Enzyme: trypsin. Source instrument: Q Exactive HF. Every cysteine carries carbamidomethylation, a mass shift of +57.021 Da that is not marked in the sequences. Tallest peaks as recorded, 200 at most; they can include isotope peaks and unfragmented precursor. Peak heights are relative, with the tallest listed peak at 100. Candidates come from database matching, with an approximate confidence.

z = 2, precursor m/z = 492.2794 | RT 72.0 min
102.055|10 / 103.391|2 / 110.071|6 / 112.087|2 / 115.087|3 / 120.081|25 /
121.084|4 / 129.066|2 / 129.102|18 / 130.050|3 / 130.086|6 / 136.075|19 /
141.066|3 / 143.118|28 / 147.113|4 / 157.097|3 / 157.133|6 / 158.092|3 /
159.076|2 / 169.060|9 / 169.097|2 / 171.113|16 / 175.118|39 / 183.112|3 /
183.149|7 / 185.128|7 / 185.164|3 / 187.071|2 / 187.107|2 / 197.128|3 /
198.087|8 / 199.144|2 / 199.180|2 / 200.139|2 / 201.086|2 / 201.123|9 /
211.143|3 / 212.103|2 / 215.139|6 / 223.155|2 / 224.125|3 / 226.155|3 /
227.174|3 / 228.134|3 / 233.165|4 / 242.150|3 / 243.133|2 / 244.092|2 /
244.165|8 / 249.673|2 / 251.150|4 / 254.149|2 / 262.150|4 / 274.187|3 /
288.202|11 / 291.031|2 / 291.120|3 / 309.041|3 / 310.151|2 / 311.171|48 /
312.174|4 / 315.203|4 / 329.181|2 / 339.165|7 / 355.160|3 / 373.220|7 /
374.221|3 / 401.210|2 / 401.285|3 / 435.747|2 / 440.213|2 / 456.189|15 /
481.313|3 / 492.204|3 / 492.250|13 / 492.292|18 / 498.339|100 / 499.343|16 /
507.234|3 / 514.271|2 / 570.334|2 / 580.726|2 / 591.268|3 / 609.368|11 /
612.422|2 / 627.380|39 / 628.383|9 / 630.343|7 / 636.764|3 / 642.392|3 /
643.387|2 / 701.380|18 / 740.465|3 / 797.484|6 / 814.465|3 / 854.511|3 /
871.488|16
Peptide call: EGGIEPLIR - 0.99
Elemental formula: C43H74N12O14; Calculated monoisotopic mass: 982.5447 Da; Backbone bonds with an ion: 8 of 8; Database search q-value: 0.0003; Source protein: Peroxinectin A (poxA, A0A2B4S3V7); Protein's organism: Stylophora pistillata; Measured neutral mass: 982.544 Da; Order taken from the database: none
Fragment assignments: 102.06 a1 | 112.09 imm. R-17 | 158.09 y1-17 | 159.08 a2 | 169.06 b2-18 | 175.12 y1 | 187.07 b2 | 228.13 int GGI | 244.09 b3 | 249.67 y4(2+) | 288.20 y2 | 339.17 b4-18 | 401.29 y3 | 481.31 y4-17 | 498.34 y4 | 499.34 y4 13C | 609.37 y5-18 | 627.38 y5 | 628.38 y5 13C | 740.47 y6 | 797.48 y7 | 854.51 y8